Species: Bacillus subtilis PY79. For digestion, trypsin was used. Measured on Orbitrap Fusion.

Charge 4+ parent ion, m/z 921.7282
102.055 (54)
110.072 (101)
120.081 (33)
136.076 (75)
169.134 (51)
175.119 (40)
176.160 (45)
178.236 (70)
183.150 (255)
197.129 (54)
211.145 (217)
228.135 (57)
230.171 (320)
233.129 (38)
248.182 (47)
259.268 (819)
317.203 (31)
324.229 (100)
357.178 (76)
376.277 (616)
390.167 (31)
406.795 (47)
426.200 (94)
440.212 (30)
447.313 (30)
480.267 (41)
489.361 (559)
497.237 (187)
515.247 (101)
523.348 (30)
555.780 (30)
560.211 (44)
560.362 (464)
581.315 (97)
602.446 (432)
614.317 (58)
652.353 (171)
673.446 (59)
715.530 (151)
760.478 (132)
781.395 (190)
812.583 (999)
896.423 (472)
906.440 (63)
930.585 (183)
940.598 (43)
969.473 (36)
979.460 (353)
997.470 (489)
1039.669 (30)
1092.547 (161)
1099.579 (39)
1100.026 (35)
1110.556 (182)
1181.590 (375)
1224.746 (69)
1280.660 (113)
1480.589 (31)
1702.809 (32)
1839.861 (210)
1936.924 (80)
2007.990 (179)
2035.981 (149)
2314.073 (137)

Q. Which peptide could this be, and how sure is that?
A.
1. (tmt)-SYTAEDTLAVGSYDHPVYNSTEEIPLLLK(tmt) (confidence 90%)

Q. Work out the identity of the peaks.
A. 102.055 = imm. E | 110.072 = imm. H | 136.076 = imm. Y | 169.134 = int(PV-CO) | 183.150 = int(IP-CO) | 197.129 = int(PV) | 211.145 = int(IP) | 228.135 = int(AVG) | 230.171 = intact tag | 317.203 = b1 | 324.229 = int(IPL) | 376.277 = y1 | 406.795 = y5^2+ | 480.267 = b2 | 489.361 = y2 | 581.315 = b3 | 602.446 = y3 | 652.353 = b4 | 715.530 = y4 | 781.395 = b5 | 812.583 = y5 | 896.423 = b6 | 969.473 = a7 | 979.460 = b7-H2O | 997.470 = b7 | 1092.547 = b8-H2O | 1100.026 = b18^2+ | 1110.556 = b8 | 1181.590 = b9 | 1280.660 = b10 | 1702.809 = b14 | 1839.861 = b15 | 1936.924 = b16 | 2007.990 = a17 | 2035.981 = b17

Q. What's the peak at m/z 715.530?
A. m/z 715.530: y4, the last 4 residues (LLLK), charge 1+.